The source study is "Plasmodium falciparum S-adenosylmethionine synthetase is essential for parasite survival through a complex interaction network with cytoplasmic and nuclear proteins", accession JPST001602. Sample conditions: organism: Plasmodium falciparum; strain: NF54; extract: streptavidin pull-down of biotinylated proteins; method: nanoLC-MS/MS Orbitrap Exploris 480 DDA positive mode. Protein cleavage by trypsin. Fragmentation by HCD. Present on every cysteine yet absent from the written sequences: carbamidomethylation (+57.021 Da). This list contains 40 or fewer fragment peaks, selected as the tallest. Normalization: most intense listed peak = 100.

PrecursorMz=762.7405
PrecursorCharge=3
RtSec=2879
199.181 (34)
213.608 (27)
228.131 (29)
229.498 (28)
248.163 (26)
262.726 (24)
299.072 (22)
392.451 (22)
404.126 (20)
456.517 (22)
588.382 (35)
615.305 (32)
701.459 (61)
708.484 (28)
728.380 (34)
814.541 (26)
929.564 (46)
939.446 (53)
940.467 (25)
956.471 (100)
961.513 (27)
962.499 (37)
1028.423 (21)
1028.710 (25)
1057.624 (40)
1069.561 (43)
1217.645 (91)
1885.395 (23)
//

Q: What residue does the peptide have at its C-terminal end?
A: K, that is, lysine.

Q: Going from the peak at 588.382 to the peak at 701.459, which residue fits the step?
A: Taking the difference yields 113.077, in agreement with leucine or isoleucine (L/I), residue mass 113.084.

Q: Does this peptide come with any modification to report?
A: None.

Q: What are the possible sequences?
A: KVEEELNNICQDILNLLTK - very high

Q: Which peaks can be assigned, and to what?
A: 248.163 is y2, 404.126 is int. CQD, 588.382 is y5, 615.305 is b5, 701.459 is y6, 728.380 is b6, 814.541 is y7, 929.564 is y8, 939.446 is b8-NH3, 956.471 is b8, 1057.624 is y9, 1069.561 is b9, 1217.645 is y10

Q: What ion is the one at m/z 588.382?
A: The signal at m/z 588.382 corresponds to y5, namely the last 5 residues (NLLTK), charge 1+.

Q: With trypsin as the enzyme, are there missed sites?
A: It contains 1, located after K1.

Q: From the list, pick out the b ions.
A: b5, b6, b8 and b9.

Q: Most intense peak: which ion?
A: m/z 956.471 represents b8, namely the first 8 residues (KVEEELNN), charge 1+.